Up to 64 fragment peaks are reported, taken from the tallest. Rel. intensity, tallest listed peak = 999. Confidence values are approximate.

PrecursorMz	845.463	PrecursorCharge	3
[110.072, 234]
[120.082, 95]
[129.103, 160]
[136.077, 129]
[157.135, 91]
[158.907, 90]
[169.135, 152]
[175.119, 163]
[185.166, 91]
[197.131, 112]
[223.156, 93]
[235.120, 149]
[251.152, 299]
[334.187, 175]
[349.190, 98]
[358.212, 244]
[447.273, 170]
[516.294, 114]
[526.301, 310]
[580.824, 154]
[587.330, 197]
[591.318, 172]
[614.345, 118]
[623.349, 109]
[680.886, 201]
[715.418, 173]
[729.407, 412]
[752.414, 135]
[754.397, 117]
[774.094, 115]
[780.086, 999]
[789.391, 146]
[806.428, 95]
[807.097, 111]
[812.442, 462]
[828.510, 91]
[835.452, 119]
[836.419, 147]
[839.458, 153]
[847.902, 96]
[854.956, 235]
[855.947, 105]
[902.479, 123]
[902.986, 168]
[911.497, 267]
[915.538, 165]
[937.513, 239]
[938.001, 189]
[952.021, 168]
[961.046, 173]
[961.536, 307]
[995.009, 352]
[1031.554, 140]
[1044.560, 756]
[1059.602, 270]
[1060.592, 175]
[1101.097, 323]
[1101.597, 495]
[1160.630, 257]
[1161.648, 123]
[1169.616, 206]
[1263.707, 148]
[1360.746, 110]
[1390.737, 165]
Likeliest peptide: VPHLVDAIADLTETGSSLKANNLR
How sure: confident
Mods: none
Calculated mass: 2533.3500 Da
Cleavages seen: 17 of 23
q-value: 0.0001
Precursor neutral mass: 2533.367 Da
Peak annotations: 780.086 is y22(3+), 1044.560 is y20(2+), 1101.597 is y21(2+) iso1, 812.442 is y23(3+), 995.009 is y19(2+), 1101.097 is y21(2+), 251.152 is internal HL, 1059.602 is y10, 1160.630 is y11, 358.212 is y6(2+), 937.513 is y18(2+), 110.072 is imm H, 1169.616 is y22(2+), 587.330 is y5, 334.187 is b3, 715.418 is y6, 447.273 is b4, 1390.737 is y13, 915.538 is y8, 175.119 is y1, 580.824 is y11(2+), 839.458 is prec-H2O(3+), 169.135 is a2, 235.120 is internal PH, 1031.554 is b10, 752.414 is y14(2+), 614.345 is b12-H2O(2+), 516.294 is y4, 197.131 is b2, 623.349 is b12(2+), 223.156 is internal HL-CO, 828.510 is y7

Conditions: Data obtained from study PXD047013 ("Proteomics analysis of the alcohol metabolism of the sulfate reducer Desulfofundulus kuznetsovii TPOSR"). This one is from Desulfofundulus sp. TPOSR. Sample details: strain: TPOSR (DSM 110707); genome: GCF_011393055.1; material: cells; treatment: lactate (20 mM) as electron donor; time: mid-exponential phase. Protease: trypsin. These are HCD spectra acquired on Orbitrap Exploris 480.